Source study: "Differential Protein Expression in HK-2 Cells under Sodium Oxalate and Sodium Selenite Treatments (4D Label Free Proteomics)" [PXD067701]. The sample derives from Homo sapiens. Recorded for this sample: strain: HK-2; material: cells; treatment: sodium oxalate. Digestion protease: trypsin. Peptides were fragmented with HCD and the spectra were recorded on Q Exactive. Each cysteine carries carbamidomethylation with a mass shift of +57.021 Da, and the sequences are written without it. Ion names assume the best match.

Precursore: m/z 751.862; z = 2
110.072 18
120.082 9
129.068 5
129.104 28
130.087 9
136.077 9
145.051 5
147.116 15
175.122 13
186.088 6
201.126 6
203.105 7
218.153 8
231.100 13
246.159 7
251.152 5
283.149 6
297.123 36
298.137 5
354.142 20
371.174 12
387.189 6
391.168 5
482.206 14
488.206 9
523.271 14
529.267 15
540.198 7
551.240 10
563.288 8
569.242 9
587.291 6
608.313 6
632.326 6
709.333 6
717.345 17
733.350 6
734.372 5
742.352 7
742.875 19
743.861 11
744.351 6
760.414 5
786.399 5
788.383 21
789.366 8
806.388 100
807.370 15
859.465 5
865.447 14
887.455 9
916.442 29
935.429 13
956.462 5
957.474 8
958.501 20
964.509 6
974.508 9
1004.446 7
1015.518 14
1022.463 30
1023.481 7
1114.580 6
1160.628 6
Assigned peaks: [(175.122, "y1"), (529.267, "y4"), (717.345, "y6"), (788.383, "y7"), (916.442, "y8"), (1015.518, "y9"), (231.100, "b2"), (488.206, "b4"), (563.288, "y10-H2O 2+"), (203.105, "a2")]
Possible identities: {"TEEQVQASTPCPR": 0.99}
Modifications: only the fixed ones; Molecular formula: C60H99N19O24S; Theoretical neutral mass: 1501.6831 Da; Explained intensity: 19%; Cleavages seen: 7 of 12; Source protein: Ribosome biogenesis protein BOP1 (BOP1, Q14137); Precursor neutral mass: 1501.709 Da; Cleavage: one end was not made by the enzyme; Stretches of unproven order: T1-E2, E3-Q4, S8-T9, P10-P12